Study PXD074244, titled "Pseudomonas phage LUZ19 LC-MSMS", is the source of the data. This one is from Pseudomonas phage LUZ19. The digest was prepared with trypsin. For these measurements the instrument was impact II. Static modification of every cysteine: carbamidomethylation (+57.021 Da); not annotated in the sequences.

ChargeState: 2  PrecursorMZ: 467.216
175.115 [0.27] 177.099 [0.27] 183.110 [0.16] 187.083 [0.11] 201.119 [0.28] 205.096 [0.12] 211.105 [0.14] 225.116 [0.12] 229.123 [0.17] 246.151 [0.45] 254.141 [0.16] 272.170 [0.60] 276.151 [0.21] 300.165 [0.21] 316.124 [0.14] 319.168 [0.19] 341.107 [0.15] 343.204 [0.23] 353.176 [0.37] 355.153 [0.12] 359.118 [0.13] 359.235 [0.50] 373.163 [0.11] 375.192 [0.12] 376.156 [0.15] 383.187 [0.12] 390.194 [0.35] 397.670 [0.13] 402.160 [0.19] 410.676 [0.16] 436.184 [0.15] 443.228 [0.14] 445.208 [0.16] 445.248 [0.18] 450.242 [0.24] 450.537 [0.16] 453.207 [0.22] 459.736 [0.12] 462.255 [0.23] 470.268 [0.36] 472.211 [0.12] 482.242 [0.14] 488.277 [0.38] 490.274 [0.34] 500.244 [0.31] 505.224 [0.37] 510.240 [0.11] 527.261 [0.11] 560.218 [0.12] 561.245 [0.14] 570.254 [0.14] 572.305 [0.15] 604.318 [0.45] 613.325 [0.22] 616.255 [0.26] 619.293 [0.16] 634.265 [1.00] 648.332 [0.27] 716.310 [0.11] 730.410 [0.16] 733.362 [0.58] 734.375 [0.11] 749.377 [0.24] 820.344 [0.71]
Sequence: LWEDNEK, very high, 99%
Mods: none | Calculated mass: 932.4240 Da | Bonds covered: 5 of 6 | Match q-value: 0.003 | Taxon: Pseudomonas phage | Neutral mass: 932.417 Da
Marked peaks: 272.170 a2, 276.151 y2, 341.107 internal EDN-H2O, 359.118 internal EDN, 390.194 y3, 402.160 y6-NH3 2+, 410.676 y6 2+, 505.224 y4, 616.255 y5-H2O, 634.265 y5, 820.344 y6